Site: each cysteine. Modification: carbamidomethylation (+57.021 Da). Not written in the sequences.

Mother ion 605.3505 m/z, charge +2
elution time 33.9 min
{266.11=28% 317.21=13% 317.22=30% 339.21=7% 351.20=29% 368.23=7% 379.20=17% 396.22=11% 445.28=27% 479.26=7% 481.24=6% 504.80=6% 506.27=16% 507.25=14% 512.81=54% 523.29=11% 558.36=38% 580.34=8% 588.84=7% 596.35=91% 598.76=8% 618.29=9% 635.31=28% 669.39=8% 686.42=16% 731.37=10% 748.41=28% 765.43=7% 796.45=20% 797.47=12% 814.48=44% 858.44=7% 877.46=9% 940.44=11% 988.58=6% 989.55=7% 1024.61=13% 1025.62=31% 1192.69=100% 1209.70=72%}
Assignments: y_3 at 317.22, y_4 at 445.28, y_5 at 558.36, y_6 at 686.42, y_7 at 814.48, y_9 at 1024.61, y_9^2+ at 512.81, b_4 at 396.22, b_7 at 765.43, y_6-NH3 at 669.39, b_3-NH3 at 266.11, b_4-NH3 at 379.20, b_5-H2O at 506.27, b_5-NH3 at 507.25, b_6-NH3 at 635.31, b_7-NH3 at 748.41, b_9-H2O at 988.58, b_9-NH3 at 989.55, a_4 at 368.23, precursor-H2O^2+ at 596.35, precursor at 1209.70, int. PLQQL at 580.34
Proposed peptide: QGPLQQLQIGK - almost certain
Matched intensity: 65%
Backbone bonds with an ion: 6 of 10
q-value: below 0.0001
Protein: Peptidoglycan binding domain/FecR protein (CCNA_03435, A0A0H3CEX3)
Location: 447-457

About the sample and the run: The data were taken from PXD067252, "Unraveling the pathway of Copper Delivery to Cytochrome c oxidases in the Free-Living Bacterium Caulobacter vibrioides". The sample was obtained from Caulobacter vibrioides NA1000. Sample details: strain: NA1000; material: whole cells. The protease here was trypsin. Measurements were performed with timsTOF Pro as the instrument.